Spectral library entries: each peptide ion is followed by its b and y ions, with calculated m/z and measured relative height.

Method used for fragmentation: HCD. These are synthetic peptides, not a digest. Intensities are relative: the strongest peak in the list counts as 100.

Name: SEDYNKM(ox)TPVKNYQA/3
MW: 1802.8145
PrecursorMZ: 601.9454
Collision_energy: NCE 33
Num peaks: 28
217.082 100 b2
218.114 9 y2
332.109 52 b3
369.159 1 b6^2
381.177 3 y3
410.222 7 y7^2
442.676 4 b7^2
493.200 3 b8^2
495.172 5 b4
534.263 8 y9^2
598.311 2 y10^2
609.215 9 b5
623.315 10 y5
655.308 6 b11^2
712.330 26 b12^2
722.383 3 y6
736.864 3 y12^2
737.310 10 b6
793.861 22 b13^2
794.377 19 y13^2
819.436 18 y7
857.891 2 b14^2
884.345 9 b7
920.484 3 y8
985.393 13 b8
1067.519 1 y9
1181.514 7 b10
1309.609 2 b11

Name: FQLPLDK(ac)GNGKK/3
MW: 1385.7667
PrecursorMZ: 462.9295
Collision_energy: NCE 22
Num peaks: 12
147.113 3 y1
276.134 35 b2
337.203 5 y6^2
389.218 8 b3
451.259 4 y8^2
499.785 62 y9^2
503.294 4 y5
556.327 100 y10^2
620.356 10 y11^2
673.399 3 y6
788.426 2 y7
998.563 2 y9

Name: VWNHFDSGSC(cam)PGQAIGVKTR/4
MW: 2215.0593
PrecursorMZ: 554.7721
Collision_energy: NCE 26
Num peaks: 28
286.155 3 b2
342.873 19 y10^3
396.217 4 y11^3
436.769 1 y8^2
465.280 6 y9^2
472.206 2 b8^2
513.806 100 y10^2
515.722 5 b9^2
537.257 2 b4
560.352 12 y5
593.822 12 y11^2
595.738 2 b10^2
606.297 2 y17^3
637.338 4 y12^2
644.311 8 y18^3
665.848 3 y13^2
673.436 4 y6
684.325 2 b5
706.338 10 y19^3
709.364 3 y14^2
744.473 6 y7
766.878 2 y15^2
799.352 3 b6
840.412 2 y16^2
943.406 5 b8
1026.605 2 y10
1030.438 7 b9
1190.468 2 b10

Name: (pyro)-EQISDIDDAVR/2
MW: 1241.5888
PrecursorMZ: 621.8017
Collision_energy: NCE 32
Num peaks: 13
175.119 23 y1
240.098 57 b2
274.187 8 y2
345.224 18 y3
353.182 37 b3
440.214 10 b4
460.251 21 y4
555.241 4 b5
575.278 59 y5
688.362 44 y6
803.389 42 y7
890.421 100 y8
1003.505 11 y9

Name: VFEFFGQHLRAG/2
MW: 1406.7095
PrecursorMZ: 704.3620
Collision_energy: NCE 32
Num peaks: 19
247.144 88 b2
303.178 28 y3
369.704 10 y7^2
376.187 53 b3
416.262 23 y4
443.238 28 y8^2
516.772 38 y9^2
523.255 11 b4
553.320 35 y5
581.294 24 y10^2
631.327 9 b10^2
654.828 30 y11^2
681.379 15 y6
738.401 100 y7
885.469 87 y8
992.462 5 b8
1032.537 72 y9
1161.580 76 y10
1308.648 11 y11